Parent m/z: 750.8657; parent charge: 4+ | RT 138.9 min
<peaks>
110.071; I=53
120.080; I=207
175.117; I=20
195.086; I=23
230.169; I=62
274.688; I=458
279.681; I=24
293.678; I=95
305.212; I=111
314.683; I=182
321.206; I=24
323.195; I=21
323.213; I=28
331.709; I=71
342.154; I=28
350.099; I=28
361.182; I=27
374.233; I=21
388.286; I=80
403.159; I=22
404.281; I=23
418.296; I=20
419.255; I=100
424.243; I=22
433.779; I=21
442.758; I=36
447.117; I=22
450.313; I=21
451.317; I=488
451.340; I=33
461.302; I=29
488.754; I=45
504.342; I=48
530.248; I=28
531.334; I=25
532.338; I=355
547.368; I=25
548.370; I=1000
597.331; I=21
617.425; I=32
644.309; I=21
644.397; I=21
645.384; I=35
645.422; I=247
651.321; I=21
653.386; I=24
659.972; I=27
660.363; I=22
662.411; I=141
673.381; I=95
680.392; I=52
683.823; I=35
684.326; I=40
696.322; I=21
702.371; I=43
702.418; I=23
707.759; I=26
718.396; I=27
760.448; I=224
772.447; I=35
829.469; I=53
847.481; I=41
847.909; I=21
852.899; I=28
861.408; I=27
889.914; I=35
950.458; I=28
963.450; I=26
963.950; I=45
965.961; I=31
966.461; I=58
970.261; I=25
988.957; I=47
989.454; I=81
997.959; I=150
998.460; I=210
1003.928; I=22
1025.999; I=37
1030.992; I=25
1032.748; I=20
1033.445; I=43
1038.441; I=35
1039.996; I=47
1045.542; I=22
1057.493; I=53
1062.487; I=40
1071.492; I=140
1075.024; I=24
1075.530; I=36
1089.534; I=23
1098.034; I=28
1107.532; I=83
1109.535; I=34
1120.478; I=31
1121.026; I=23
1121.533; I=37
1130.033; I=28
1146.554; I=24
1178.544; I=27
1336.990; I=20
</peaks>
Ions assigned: 451.317 is y1 +K[TMTpro], 548.370 is y2 +P, 274.688 is y2(2+), 662.411 is y3 +N, 331.709 is y3(2+), 419.255 is b1 +[TMTpro]-N, 532.338 is b2 +L, 645.422 is b3 +I, 760.448 is b4 +D, 847.481 is b5 +S, 1109.535 is b7 +M[Oxidation]D, 861.408 is b12(2+), 889.914 is b13(2+) +G, 963.450 is b14(2+) +F, 1120.478 is b16(2+) +S[Phospho]F, 644.397 is y3-18, 645.384 is y3-17, 323.195 is y3-17(2+), 829.469 is b5-18, 1045.542 is b7-64, 852.899 is b12-17(2+), 997.959 is b15-98(2+), 1038.441 is b15-17(2+), 1071.492 is b16-98(2+), 1121.026 is b17-98(2+), 504.342 is a2, 617.425 is a3, 195.086 is int HG, 342.154 is int FHG, 350.099 is int DSM[Oxidation], 110.071 is imm(H), 120.080 is imm(F), 305.212 is tag ion, 963.950 is b14(2+) 13C, 998.460 is b15-98(2+) 13C, 1121.533 is b17-98(2+) 13C
Assignment: [TMTpro]-NLIDSM[Oxidation]DQEAFHGFS[Phospho]FVNPK[TMTpro] (high)
Theoretical neutral mass: 2999.4386 Da
Share of listed intensity explained: 66%
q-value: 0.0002
Measured neutral mass: 2999.434 Da
Residues the ladder does not order: M6-D7, Q8-H12, S15-F16

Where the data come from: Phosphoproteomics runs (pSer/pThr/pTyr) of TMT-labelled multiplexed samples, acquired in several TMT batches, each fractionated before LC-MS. Sample details: fraction: 5. The enzyme used for digestion was trypsin. Dissociation method: HCD.